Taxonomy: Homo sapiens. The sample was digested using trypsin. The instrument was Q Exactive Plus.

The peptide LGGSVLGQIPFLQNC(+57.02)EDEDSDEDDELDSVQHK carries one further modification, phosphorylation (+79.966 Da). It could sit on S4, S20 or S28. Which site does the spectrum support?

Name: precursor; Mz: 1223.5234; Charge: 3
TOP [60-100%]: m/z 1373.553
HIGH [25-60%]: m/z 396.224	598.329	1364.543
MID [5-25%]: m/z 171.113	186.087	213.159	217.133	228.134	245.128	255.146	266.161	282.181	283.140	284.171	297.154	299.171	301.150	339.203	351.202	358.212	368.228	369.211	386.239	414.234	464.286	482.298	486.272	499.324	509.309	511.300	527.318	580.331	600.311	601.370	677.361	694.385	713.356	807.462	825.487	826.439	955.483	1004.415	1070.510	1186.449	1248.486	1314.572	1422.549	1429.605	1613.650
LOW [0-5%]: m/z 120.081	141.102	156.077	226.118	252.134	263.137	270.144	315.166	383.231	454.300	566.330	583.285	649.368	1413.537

y5 at 598.329, y6 at 713.356 and y9 at 1070.510 can be explained by S20 but not by S28. Localization to S20 is in line with b5 at 414.234, b9 at 825.487 and y23^2 at 1422.549; localization to S4 is not. The site is S20, that is, LGGSVLGQIPFLQNC(+57.02)EDEDS(+79.97)DEDDELDSVQHK.

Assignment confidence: 99%
Assigned peaks:
1373.55: y23-98^2
598.33: y5
396.22: b5-18
299.17: int. LGQ
1422.55: y23^2
694.39: b8-18
297.15: b4-18
1070.51: y9
713.36: y6
386.24: a5
414.23: b5
955.48: y8
509.31: b6-18
826.44: y7
284.17: y2
245.13: int. PF
825.49: b9
1314.57: y11
499.32: a6
1613.65: y14-98
339.20: int. QIP
358.21: int. IPF
527.32: b6
1429.61: y12
301.15: int. GGSV
266.16: y2-18
486.27: int. QIPF
171.11: b2
186.09: int. GQ
511.30: y4
600.31: int. PFLQN
217.13: int. PF-28
228.13: b3
213.16: int. VL
1413.54: y23-18^2
120.08: immonium F
566.33: b7-18
315.17: b4